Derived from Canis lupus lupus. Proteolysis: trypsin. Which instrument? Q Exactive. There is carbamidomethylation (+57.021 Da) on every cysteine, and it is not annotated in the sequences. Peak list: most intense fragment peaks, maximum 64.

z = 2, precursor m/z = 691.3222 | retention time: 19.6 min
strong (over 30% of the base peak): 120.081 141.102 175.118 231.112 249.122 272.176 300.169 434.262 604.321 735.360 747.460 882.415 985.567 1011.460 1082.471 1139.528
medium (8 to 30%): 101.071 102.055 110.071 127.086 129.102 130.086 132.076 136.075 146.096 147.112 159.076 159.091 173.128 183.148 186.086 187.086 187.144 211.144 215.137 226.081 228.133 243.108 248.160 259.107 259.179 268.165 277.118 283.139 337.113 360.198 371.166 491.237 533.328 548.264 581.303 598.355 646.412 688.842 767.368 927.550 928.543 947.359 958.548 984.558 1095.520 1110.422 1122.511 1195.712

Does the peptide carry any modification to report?
The answer is no.

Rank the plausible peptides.
1. NQQEFMLMNAR (confidence 0.99)

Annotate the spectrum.
ion	m/z
imm. Q	101.071
imm. E	102.055
imm. F	120.081
y1	175.118
b2-NH3	226.081
b2	243.108
y3	360.198
b3	371.166
y4	491.237
y5	604.321
y6	735.360
y9-NH3	1122.511
y9	1139.528

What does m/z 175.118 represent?
For m/z 175.118, the assignment is y1: the last residue (R), charge 1+.

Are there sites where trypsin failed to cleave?
Missed cleavages: none.

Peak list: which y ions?
y1, y3, y4, y5, y6 and y9.

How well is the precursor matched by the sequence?
The mass error is +1.5 ppm, as the calculated m/z is 691.3212.